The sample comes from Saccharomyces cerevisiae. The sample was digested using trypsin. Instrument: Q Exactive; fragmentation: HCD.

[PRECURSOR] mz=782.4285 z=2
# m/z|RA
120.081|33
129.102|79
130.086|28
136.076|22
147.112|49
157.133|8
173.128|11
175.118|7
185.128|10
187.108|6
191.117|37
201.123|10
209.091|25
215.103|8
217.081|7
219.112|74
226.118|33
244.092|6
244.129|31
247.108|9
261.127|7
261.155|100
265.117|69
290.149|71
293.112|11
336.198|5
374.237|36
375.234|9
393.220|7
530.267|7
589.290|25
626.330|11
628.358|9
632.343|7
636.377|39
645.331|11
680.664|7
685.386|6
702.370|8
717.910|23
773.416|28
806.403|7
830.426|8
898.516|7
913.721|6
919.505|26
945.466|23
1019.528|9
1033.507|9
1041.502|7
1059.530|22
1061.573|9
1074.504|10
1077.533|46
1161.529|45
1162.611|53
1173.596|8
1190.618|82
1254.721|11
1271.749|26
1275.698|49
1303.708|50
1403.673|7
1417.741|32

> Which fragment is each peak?
129.10  y(1)-18
130.09  y(1)-17
136.08  immonium Y
147.11  y(1)
244.13  y(2)-17
261.16  y(2)
265.12  a(2)
293.11  b(2)
374.24  y(3)
530.27  b(9)-18^2
636.38  y(11)^2
645.33  b(5)
717.91  y(12)^2
773.42  precursor-18^2
1059.53  b(9)-18
1077.53  b(9)
1173.60  b(10)-17
1190.62  b(10)
1254.72  y(11)-17
1271.75  y(11)
1275.70  a(11)
1303.71  b(11)
1417.74  b(12)

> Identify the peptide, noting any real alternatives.
EYPVRPAYTLLNK
Conf.: 0.99

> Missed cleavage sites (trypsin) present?
The peptide contains none.

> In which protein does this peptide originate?
Synaptobrevin homolog YKT6 (YKT6, P36015), residues 84 to 96.

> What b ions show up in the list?
b2, b5, b9, b10, b11 and b12.